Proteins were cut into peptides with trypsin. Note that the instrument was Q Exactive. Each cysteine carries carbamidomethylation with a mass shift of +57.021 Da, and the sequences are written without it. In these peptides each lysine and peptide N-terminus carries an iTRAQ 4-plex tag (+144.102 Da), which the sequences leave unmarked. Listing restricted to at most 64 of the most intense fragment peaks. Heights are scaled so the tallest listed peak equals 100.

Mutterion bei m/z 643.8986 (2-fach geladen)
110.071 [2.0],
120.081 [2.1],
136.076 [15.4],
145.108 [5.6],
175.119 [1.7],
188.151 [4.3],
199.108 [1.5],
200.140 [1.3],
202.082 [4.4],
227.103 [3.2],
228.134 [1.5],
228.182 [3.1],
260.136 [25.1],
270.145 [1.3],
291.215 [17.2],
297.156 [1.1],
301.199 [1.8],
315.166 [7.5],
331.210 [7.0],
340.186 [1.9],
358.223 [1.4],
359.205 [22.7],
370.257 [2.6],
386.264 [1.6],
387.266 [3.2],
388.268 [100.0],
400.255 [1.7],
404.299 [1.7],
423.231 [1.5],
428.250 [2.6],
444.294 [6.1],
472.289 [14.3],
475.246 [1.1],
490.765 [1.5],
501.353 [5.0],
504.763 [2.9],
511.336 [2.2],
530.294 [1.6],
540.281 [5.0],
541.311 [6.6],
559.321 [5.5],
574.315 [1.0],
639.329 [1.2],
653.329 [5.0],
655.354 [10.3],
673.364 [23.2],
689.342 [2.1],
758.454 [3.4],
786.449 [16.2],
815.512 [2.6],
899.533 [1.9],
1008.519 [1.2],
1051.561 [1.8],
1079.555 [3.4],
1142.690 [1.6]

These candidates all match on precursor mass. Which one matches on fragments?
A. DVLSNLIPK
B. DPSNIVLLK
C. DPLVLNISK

DVLSNLIPK (A). Matched fragment ions of the b and y series: 11 for A, 3 for B and 2 for C.

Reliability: 99%
Peak assignments:
ion	m/z
y1	291.22
y2	388.27
y3	501.35
y6	815.51
b1	260.14
b2	359.21
b3	472.29
b4	559.32
b5	673.36
b6	786.45
b7	899.53
y2-H2O	370.26
b4-H2O	541.31
b5-H2O	655.35
a2	331.21
a3	444.29
a6	758.45
int(NL-CO)	200.14
int(SN)	202.08
int(NL)	228.13
int(LSN-H2O)	297.16
int(LSN)	315.17
int(LSNL)	428.25
cleaved tag	145.11